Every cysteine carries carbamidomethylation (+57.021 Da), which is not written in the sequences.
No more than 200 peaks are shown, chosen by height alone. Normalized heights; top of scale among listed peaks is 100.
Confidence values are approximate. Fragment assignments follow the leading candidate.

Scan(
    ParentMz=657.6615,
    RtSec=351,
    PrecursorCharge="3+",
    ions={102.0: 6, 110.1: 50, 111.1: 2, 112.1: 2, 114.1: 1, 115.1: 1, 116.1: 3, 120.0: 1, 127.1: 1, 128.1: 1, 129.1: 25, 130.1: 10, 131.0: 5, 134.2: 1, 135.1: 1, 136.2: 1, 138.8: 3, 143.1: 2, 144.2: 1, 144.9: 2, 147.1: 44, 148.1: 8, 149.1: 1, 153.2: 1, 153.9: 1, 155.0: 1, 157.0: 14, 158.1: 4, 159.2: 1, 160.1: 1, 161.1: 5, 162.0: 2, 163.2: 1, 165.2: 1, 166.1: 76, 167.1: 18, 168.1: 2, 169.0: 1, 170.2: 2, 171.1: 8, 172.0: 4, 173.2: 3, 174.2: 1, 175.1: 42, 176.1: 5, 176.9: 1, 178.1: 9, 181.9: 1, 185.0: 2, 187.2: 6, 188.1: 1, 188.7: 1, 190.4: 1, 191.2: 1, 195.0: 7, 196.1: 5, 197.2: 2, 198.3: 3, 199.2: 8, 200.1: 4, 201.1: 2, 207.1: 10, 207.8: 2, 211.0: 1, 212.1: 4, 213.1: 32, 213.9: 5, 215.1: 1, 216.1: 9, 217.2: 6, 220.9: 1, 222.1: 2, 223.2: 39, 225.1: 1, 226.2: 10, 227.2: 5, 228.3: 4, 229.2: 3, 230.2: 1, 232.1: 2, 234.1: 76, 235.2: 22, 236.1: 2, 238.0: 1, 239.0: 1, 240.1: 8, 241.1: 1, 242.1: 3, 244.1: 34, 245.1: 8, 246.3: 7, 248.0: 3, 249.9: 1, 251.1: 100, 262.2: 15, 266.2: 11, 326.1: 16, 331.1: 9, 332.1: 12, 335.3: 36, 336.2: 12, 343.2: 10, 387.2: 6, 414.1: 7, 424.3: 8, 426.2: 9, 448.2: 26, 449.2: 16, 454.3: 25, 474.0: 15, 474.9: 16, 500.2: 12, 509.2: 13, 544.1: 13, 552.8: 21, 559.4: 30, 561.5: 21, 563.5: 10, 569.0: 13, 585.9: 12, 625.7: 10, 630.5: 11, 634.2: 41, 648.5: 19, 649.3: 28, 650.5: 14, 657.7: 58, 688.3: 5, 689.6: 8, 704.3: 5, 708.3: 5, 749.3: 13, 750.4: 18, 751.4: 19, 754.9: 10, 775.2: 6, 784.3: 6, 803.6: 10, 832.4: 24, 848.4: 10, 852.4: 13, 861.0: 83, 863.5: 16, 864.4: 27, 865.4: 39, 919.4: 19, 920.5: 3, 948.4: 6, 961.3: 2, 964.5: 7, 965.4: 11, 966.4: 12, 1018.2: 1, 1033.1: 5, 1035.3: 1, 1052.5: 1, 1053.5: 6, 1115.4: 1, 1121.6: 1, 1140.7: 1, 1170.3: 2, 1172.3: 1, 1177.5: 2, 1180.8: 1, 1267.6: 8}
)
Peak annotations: 175.1: y_1 +R, 262.2: y_2 +S, 559.4: y_5 +PSL, 688.3: y_6 +E, 832.4: y_8 +GS, 919.4: y_9 +S, 585.9: y_11^2+ +HN, 1267.6: y_12 +P, 634.2: y_12^2+, 754.9: y_14^2+ +LQ, 861.0: y_16^2+ +PD, 251.1: b_2 +IH, 704.3: b_6, 784.3: b_7-NH3, 223.2: a_2, 110.1: imm(H)
Peptide matches:
  IHPDLQPHNSGSEPSLSR (prob. 99%)
Modified residues: none; Precursor mass error: +1.0 ppm; Intensity explained: 27%; Bond coverage: 10 of 17; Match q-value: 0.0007; Observed mass: 1969.963 Da; Residues the ladder does not order: I1-H2, P3-D4, L5-Q6, H8-N9, G11-S12, P14-L16

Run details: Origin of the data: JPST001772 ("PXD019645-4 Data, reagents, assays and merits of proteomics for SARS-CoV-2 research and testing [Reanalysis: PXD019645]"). Cleavage enzyme: trypsin. Mass spectrometer used: Orbitrap Fusion Lumos. Low-resolution MS/MS; allow 0.5 m/z on fragment masses.